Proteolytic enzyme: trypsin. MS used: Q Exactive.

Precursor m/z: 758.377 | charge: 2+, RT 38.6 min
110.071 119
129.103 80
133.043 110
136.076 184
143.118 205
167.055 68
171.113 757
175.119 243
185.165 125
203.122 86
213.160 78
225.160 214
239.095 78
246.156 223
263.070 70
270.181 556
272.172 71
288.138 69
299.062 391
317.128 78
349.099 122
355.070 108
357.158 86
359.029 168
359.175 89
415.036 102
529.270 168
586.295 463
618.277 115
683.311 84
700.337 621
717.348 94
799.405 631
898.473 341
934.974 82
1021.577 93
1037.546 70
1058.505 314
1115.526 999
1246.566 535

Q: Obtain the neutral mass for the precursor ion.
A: With 1.00728 as the proton mass, (m/z − 1.00728) × 2 = 1514.739 Da.

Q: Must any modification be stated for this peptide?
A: Yes. Modification entry: carbamidomethylation on C6.

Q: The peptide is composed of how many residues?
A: Its length is 15 residues.

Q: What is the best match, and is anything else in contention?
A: VAVMGC[Carbamidomethyl]VVNGPGEAR
Assignment confidence: 99%

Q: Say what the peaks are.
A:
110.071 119 ?
129.103 80 ?
133.043 110 imm. C(cam)
136.076 184 ?
143.118 205 a2
167.055 68 ?
171.113 757 b2
175.119 243 y1
185.165 125 ?
203.122 86 ?
213.160 78 ?
225.160 214 ?
239.095 78 ?
246.156 223 y2
263.070 70 ?
270.181 556 b3
272.172 71 ?
288.138 69 int VMG
299.062 391 ?
317.128 78 int GC[Carbamidomethyl]V
349.099 122 int MGC[Carbamidomethyl]
355.070 108 ?
357.158 86 ?
359.029 168 ?
359.175 89 int C[Carbamidomethyl]VV
415.036 102 ?
529.270 168 y5
586.295 463 y6
618.277 115 b6
683.311 84 y7-NH3
700.337 621 y7
717.348 94 b7
799.405 631 y8
898.473 341 y9
934.974 82 ?
1021.577 93 ?
1037.546 70 ?
1058.505 314 y10
1115.526 999 y11
1246.566 535 y12

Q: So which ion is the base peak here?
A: m/z 1115.526 is due to y11, that is, the last 11 residues (GCVVNGPGEAR), charge 1+.